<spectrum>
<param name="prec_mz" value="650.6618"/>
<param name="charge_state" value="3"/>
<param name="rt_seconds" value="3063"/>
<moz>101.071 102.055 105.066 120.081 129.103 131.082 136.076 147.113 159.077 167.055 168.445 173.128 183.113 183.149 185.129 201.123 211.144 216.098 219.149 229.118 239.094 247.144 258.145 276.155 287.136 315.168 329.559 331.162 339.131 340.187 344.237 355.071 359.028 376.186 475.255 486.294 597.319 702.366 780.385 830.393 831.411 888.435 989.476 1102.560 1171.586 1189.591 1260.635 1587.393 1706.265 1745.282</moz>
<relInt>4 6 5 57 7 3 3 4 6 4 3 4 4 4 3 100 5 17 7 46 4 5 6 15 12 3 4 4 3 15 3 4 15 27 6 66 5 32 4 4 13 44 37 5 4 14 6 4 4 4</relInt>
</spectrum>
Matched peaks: 147.113 -> y1 +K, 276.155 -> y2 +E, 486.294 -> y4 +PI, 702.366 -> y6 +SE, 831.411 -> y7 +E, 888.435 -> y8 +G, 989.476 -> y9 +T, 1102.560 -> y10 +L, 1189.591 -> y11 +S, 1260.635 -> y12 +A, 229.118 -> b2 +DL, 376.186 -> b3 +F, 475.255 -> b4 +V, 129.103 -> y1-H2O, 258.145 -> y2-H2O, 597.319 -> y5-H2O, 1171.586 -> y11-H2O, 830.393 -> b8-H2O, 201.123 -> a2, 131.082 -> internal-AS-CO, 159.077 -> internal-AS, 183.149 -> internal-PI-CO, 211.144 -> internal-PI, 216.098 -> internal-SQ, 219.149 -> internal-FV-CO, 247.144 -> internal-FV, 287.136 -> internal-SQA, 315.168 -> internal-VSQ, 340.187 -> internal-EPI, 101.071 -> Imm-Q, 102.055 -> Imm-E, 120.081 -> Imm-F
Proposed peptide: DLFVSQASLTGESEPIEK
Match probability: 99%
Elemental formula: C85H136N20O32
Error: +0.3 ppm
Bonds covered: 13 of 17
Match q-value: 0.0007
Source protein: Magnesium-transporting ATPase, P-type 1 (mgtA, Q180M0)
Protein's organism: Clostridioides difficile
Order not shown by the fragments: D1-L2, S5-Q6, S13-E14, P15-I16

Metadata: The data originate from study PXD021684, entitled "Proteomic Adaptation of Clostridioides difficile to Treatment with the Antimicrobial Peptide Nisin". The sample is from Clostridioides difficile 630. Conditions of this sample: strain: 630Δerm; genotype: wild type; material: cells; medium: brain heart infusion; treatment: none (control, before nisin); time: 0 min; extract: membrane fraction; method: Q Exactive, top10 DDA. The peptides come from proteins digested with trypsin. The data were collected using HCD fragmentation.